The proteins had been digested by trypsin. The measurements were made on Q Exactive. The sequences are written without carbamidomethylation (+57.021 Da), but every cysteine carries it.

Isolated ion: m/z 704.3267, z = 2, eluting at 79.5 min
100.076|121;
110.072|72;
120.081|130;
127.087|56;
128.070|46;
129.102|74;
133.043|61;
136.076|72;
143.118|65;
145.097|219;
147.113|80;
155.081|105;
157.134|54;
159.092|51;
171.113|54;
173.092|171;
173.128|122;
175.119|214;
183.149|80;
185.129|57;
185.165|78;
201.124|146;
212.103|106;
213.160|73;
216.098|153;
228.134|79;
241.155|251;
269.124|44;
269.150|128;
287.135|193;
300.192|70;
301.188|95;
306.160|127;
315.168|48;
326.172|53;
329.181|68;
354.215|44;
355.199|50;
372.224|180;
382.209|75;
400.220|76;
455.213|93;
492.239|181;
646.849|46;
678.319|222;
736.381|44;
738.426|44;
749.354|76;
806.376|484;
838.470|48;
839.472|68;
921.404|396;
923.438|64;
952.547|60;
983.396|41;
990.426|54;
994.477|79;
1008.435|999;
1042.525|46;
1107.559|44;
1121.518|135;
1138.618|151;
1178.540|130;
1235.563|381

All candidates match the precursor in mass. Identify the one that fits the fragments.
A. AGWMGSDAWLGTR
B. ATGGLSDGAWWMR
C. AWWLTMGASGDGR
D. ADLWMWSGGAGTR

B - ATGGLSDGAWWMR. The b and y ion matches total 1 for A, 14 for B, 1 for C and 1 for D.

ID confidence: high, 99%
Peaks accounted for: GL-28 internal 143.118, a(2) 145.097, b(2)-18 155.081, immonium W 159.092, GL internal 171.113, b(2) 173.092, LS-28 internal 173.128, y(1) 175.119, LS internal 201.124, b(3)-18 212.103, TGG internal 216.098, GGL internal 228.134, b(4)-18 269.124, b(4) 287.135, y(2) 306.160, GGLS internal 315.168, TGGL internal 329.181, a(5) 372.224, b(5)-18 382.209, b(5) 400.220, y(3) 492.239, y(4) 678.319, y(5) 749.354, y(6) 806.376, y(7) 921.404, y(8)-18 990.426, y(8) 1008.435, y(9) 1121.518, y(10) 1178.540, y(11) 1235.563